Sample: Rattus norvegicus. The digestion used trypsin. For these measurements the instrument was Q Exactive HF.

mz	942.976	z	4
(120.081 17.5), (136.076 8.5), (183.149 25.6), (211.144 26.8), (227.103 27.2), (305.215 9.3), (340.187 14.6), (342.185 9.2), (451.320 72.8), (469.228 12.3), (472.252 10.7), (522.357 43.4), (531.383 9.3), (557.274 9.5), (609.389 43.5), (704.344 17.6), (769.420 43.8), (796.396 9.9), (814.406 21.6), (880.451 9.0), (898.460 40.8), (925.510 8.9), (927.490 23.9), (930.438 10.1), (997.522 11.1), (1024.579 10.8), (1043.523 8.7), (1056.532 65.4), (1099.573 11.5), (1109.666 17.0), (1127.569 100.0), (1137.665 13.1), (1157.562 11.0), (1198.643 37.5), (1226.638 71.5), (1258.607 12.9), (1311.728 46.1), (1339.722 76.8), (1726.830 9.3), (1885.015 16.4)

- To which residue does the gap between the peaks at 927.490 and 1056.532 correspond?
  Spacing 129.042 -> glutamate (E), residue mass 129.043.

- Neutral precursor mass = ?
  3767.875 Da [(m/z − 1.00728) × 4].

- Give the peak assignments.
  120.081: immonium F
183.149: internal-LP-CO
211.144: internal-LP
227.103: internal-PE
305.215: cleaved tag
340.187: internal-PEI
342.185: internal-PIM
451.320: y1
469.228: internal-PEIE
472.252: b4
522.357: y2
557.274: internal-PIMSQ
609.389: y3
704.344: internal-PIMSQF
769.420: y4
796.396: b8-H2O
814.406: b8
880.451: y5-H2O
898.460: y5
927.490: b9
997.522: y6
1056.532: b10
1099.573: a11
1127.569: b11
1157.562: y7
1198.643: a12
1226.638: b12
1258.607: y8
1311.728: a13
1339.722: b13
1726.830: y12

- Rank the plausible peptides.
    SDLRPGSTIEAVLPIMSQFPEIETC[+57.0215]VEC[+57.0215]SAK[+304.2071] (prob. 99%)

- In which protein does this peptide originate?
  Mitochondrial Rho GTPase 2 (Rhot2, Q7TSA0), residues 120 to 150.

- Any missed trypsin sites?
  None present.

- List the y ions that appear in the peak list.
  y1, y2, y3, y4, y5, y6, y7, y8 and y12.